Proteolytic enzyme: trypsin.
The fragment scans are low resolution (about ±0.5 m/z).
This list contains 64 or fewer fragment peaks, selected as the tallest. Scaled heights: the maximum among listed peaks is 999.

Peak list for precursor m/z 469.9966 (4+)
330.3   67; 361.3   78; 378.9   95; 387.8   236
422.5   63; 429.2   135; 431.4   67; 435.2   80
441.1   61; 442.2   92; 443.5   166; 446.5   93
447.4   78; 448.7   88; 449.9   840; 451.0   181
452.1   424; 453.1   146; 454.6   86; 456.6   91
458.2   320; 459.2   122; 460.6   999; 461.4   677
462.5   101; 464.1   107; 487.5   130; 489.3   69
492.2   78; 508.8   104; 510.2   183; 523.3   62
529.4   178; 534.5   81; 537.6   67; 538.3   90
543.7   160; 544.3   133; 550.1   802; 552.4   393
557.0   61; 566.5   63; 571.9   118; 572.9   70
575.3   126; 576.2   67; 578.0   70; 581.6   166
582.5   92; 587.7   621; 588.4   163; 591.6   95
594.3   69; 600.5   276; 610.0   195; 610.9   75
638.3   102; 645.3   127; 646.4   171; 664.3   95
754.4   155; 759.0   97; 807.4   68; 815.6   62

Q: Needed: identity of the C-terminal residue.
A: Residue: lysine (K).

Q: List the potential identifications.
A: YKHETDSIEKADVITK
Conf.: very strong, 99%

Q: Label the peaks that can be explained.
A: 330.3 -> b5++, 361.3 -> y3, 387.8 -> b6++ or y7++, 429.2 -> b3, 431.4 -> b7++, 452.1 -> y8++, 460.6 -> y4, 508.8 -> y9++, 552.4 -> y10++ or b9++, 575.3 -> y5, 610.0 -> y11++, 646.4 -> y6, 759.0 -> b13++, 815.6 -> b14++

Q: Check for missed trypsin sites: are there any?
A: 2, namely after K2 and K10.

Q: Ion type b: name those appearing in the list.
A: b3, b5, b7, b13 and b14.

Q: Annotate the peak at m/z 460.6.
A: The ion y4 accounts for m/z 460.6: the last 4 residues (VITK), charge 1+.